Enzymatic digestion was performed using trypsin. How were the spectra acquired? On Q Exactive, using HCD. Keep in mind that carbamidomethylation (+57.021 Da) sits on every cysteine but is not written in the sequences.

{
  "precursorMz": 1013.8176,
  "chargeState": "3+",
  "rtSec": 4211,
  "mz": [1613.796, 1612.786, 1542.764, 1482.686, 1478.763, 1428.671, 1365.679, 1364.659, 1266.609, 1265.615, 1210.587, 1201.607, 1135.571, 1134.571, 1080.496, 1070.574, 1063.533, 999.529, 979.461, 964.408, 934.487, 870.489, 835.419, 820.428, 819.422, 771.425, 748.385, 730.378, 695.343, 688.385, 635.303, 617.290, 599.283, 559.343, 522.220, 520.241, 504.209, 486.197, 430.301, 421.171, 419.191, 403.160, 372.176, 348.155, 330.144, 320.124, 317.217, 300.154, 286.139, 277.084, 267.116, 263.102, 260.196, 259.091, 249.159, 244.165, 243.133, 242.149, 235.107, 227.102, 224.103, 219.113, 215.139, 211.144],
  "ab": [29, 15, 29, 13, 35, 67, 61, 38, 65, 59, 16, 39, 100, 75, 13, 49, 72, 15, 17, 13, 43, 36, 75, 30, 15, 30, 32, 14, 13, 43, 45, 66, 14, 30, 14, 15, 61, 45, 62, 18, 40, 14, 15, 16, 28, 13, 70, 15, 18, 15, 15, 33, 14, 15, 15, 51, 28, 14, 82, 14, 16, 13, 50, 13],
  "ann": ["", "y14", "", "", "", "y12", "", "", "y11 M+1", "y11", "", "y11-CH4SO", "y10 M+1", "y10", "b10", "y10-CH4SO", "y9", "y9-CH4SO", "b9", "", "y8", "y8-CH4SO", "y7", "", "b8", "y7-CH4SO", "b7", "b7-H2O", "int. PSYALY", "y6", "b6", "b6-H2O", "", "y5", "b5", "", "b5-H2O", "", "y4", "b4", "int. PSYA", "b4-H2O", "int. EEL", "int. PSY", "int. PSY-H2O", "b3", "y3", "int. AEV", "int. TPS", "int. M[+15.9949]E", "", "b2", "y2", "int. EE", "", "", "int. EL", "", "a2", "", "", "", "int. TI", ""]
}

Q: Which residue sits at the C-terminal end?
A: It is lysine (K).

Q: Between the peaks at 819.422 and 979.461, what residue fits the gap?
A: The peaks are 160.039 apart, matching cysteine (C) with carbamidomethylation with residue mass 160.031.

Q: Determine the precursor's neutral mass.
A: 3038.431 Da = 3 × (m/z − 1.00728).

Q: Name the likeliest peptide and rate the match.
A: DFGTTILACTPSYALYMAEVM[+15.9949]EELGIK
Est. probability: 99%

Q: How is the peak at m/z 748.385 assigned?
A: The annotation at m/z 748.385 is b7, which stands for the first 7 residues (DFGTTIL), charge 1+.

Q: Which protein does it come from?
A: Phenylacetate-coenzyme A ligase (Cthe_0615, A3DD21, Acetivibrio thermocellus), residues 173 to 199.